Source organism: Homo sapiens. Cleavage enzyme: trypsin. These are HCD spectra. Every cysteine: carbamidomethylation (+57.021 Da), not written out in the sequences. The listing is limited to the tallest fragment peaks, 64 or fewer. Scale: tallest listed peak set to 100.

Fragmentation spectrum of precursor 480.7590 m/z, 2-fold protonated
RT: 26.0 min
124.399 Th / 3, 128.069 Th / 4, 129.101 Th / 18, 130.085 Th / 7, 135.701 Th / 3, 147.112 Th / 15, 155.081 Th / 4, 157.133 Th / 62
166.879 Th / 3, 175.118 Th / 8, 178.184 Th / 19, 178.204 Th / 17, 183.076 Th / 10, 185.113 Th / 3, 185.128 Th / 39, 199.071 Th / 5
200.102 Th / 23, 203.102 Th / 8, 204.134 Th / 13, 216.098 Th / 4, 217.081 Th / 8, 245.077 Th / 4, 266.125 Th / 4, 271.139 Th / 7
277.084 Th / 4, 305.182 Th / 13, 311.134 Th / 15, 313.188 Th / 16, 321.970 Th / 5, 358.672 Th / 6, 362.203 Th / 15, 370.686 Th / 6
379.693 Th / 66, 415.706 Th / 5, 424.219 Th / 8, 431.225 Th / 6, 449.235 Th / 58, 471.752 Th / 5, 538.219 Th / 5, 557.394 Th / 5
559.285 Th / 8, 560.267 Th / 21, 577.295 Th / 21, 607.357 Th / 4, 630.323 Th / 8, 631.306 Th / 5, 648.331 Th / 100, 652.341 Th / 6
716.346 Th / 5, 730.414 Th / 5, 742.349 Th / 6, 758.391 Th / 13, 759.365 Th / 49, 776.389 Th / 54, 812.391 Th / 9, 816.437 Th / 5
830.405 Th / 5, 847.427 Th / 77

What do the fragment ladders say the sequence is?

In neutral form, the 2+ precursor at m/z 480.7590 has a mass of 959.503 Da.

We read the y series from the C-terminus, starting from water plus a proton (19.018):
y1 147.112: +128.094 = K
y2 204.134: +57.022 = G
y3 305.182: +101.048 = T
y4 362.203: +57.021 = G
y5 449.235: +87.032 = S
y6 577.295: +128.060 = Q
y7 648.331: +71.036 = A
y8 776.389: +128.058 = Q
y9 847.427: +71.038 = A
Difference between MH+ and the last y ion: 113.08 = L/I

The b-ion series, read from the N-terminus, with a start of 1.007 (one proton):
b2 185.128: +184.121 = a gap that could be A + L/I
b3 313.188: +128.060 = Q

The peptide in the match is IAQAQSGTGK, at 959.504 Da by calculation. These steps cannot tell L from I.

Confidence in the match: 0.99
Fragment annotation: {"y1-18": 129.101, "y1-17": 130.085, "y1": 147.112, "a2": 157.133, "b2": 185.128, "internal AQ": 200.102, "y2": 204.134, "internal QS": 216.098, "internal AQA": 271.139, "y3": 305.182, "b3": 313.188, "y4": 362.203, "y8-18^2+": 379.693, "y9-17^2+": 415.706, "y9^2+": 424.219, "y5-18": 431.225, "y5": 449.235, "precursor-18^2+": 471.752, "y6-18": 559.285, "y6-17": 560.267, "y6": 577.295, "y7-18": 630.323, "y7-17": 631.306, "y7": 648.331, "y8-17": 759.365, "y8": 776.389, "y9-17": 830.405, "y9": 847.427}